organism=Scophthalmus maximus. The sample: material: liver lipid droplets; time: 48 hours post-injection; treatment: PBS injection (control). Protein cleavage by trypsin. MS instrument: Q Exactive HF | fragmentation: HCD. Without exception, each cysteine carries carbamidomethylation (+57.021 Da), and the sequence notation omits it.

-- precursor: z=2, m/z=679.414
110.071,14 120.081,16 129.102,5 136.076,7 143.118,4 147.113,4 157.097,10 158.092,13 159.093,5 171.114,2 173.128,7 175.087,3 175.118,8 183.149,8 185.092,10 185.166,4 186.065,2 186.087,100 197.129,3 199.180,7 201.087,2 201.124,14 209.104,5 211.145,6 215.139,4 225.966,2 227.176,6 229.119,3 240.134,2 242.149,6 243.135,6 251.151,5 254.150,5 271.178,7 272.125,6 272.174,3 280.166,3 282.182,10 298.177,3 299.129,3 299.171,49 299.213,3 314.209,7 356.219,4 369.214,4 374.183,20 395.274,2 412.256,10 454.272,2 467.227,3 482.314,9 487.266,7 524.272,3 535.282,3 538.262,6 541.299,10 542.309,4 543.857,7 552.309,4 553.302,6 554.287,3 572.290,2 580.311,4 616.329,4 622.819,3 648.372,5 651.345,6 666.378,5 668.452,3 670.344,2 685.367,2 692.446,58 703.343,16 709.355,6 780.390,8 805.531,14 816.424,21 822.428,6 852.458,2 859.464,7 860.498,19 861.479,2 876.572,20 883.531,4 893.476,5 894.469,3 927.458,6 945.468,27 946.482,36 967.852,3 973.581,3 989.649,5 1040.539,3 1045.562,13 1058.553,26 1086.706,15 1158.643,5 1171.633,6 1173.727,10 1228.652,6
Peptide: SPSPIALPIPLPR
Certainty: 99%
Molecular formula: C64H108N16O16 | Theoretical neutral mass: 1356.8129 Da | Matched intensity: 26% | Observed mass: 1356.813 Da
Marked peaks: a2 at 157.097 | y1-17 at 158.092 | y1 at 175.118 | b2 at 185.092 | b3 at 272.125 | y2 at 272.174 | int. SPI-18 at 280.166 | int. PIA at 282.182 | int. SPI at 298.177 | int. SPIA at 369.214 | y4 at 482.314 | b6-18 at 535.282 | y10^2 at 543.857 | b6 at 553.302 | b7-18 at 648.372 | b7 at 666.378 | y6 at 692.446 | y7 at 805.531 | y8 at 876.572 | b10 at 973.581 | y9 at 989.649 | y10 at 1086.706 | y11 at 1173.727